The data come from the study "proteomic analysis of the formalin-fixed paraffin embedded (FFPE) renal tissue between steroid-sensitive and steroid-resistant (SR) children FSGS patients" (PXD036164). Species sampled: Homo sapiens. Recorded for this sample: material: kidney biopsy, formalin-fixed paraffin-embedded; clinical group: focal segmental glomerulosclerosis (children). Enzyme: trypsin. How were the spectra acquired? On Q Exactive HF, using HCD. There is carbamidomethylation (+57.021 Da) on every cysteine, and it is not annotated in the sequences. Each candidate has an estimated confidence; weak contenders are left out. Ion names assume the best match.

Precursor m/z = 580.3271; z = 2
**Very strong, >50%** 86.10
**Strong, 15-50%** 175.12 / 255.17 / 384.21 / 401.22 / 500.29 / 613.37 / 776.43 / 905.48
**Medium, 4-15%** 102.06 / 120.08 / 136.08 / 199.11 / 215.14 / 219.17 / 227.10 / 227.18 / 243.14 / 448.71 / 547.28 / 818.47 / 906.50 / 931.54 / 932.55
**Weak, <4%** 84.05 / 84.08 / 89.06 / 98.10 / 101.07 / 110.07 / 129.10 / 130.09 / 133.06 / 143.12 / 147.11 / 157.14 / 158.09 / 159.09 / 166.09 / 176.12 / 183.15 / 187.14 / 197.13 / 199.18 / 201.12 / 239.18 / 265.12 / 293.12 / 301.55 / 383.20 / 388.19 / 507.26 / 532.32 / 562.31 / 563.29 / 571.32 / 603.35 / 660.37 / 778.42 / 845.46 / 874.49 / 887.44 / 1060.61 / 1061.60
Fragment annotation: 175.12 y1, 401.22 y3, 500.29 y4, 613.37 y5, 776.43 y6, 905.48 y7, 255.17 b2, 384.21 b3, 547.28 b4, 158.09 y1-NH3, 227.18 a2, 571.32 parent-H2O++, 197.13 VP internal, 199.11 PE-CO internal, 215.14 IE-CO internal, 227.10 PE internal, 243.14 IE internal, 265.12 EY-CO internal, 293.12 EY internal, 84.05 imm E-H2O, 86.10 imm L/I, 102.06 imm E, 136.08 imm Y
Hits:
* [+27.9949]-IIEYLVPER (confidence 0.90)
Molecular formula: C54H86N12O16 | Precursor error: +9.6 ppm | Intensity explained: 78% | Cleavages seen: 6 of 8 | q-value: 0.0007 | Protein match: Formimidoyltransferase-cyclodeaminase (FTCD, O95954) | Protein's organism: Homo sapiens | Observed mass: 1158.640 Da